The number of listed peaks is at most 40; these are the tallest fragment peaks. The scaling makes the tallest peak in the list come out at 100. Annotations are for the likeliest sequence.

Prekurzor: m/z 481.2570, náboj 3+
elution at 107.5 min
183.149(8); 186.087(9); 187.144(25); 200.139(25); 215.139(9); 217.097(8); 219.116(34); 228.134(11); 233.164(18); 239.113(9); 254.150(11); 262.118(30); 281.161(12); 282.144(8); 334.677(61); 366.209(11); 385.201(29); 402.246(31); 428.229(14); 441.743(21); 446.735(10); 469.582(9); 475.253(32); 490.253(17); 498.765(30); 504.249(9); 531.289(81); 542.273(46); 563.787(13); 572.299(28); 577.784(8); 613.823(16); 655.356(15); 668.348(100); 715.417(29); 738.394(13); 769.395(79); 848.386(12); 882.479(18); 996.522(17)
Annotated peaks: 402.25 y3 +QVR; 531.29 y4 +E; 668.35 y5 +H; 334.68 y5++; 769.40 y6 +T; 385.20 y6++; 882.48 y7 +L; 441.74 y7++; 996.52 y8 +N; 498.77 y8++; 572.30 y9++ +F; 186.09 b2 +QG; 490.25 y8-NH3++; 563.79 y9-NH3++; 281.16 b3-H2O; 282.14 b3-NH3; 428.23 b4-H2O; 542.27 b5-H2O; 655.36 b6-H2O; 475.25 precursor-H2O+++; 187.14 internal LT-CO; 200.14 internal NL-CO; 215.14 internal LT; 228.13 internal NL; 239.11 internal TH; 262.12 internal FN
Best candidate: QGLFNLTHEQVR - confident
Modifications: none; Chemical formula: C63H100N20O19; Calculated monoisotopic mass: 1440.7474 Da; Precursor error: +1.3 ppm; Intensity explained: 80%; Cleavages seen: 8 of 11; Protein: Diaminopimelate epimerase (dapF, Q8KAX9); Organism: Chlorobaculum tepidum; Neutral mass: 1440.749 Da

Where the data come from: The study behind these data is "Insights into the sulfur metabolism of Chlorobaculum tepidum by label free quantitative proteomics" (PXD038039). Sample from Chlorobaculum tepidum TLS. Lysis in S-TRAP buffer, TCEP/IAA, S-TRAP digestion, C18 desalting; nanoLC (C18, 45 min gradient for globules, 180 min for cells) on Orbitrap Fusion Lumos, DDA, HCD. Experimental condition: material: whole cell lysate; time: 40 hours post incubation. Proteolysis: trypsin. Fragmentation was done with HCD.